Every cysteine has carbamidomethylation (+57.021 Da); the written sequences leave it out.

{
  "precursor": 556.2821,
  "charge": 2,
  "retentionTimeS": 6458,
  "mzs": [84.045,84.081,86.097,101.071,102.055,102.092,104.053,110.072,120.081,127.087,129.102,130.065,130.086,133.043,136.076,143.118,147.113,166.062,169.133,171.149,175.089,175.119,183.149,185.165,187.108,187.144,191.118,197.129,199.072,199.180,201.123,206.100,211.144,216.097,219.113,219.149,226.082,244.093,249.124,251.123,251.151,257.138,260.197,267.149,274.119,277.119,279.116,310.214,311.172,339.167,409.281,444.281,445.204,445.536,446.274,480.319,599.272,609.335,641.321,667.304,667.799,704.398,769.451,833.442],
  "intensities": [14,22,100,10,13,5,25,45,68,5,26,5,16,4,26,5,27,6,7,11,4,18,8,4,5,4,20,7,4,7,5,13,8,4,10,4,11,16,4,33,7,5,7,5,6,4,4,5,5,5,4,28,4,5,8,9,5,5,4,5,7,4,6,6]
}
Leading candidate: MFEM(+15.99)IPSLK, 0.99
PTMs: oxidation on M4 | Formula: C50H82N10O14S2 | Calculated monoisotopic mass: 1110.5453 Da | Mass error: +3.9 ppm | Intensity explained: 54% | Bond coverage: 5 of 8 | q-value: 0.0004 | Measured neutral mass: 1110.550 Da
Explained peaks:
* 86.10 = Imm-L/I
* 120.08 = Imm-F
* 251.12 = a2
* 444.28 = y4
* 147.11 = y1
* 129.10 = y1-H2O
* 104.05 = Imm-M
* 84.08 = Imm-K-NH3
* 130.09 = y1-NH3
* 84.05 = Imm-E-H2O
* 102.06 = Imm-E
* 183.15 = int. IP-CO
* 211.14 = int. IP
* 260.20 = y2
* 833.44 = y7
* 201.12 = int. SL
* 279.12 = b2
* 249.12 = int. FE-CO
* 704.40 = y6
* 277.12 = int. FE

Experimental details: Species in the dataset: Caenorhabditis elegans and Homo sapiens. Proteolysis was carried out with trypsin. Fragment spectra were generated by HCD and measured on Q Exactive HF.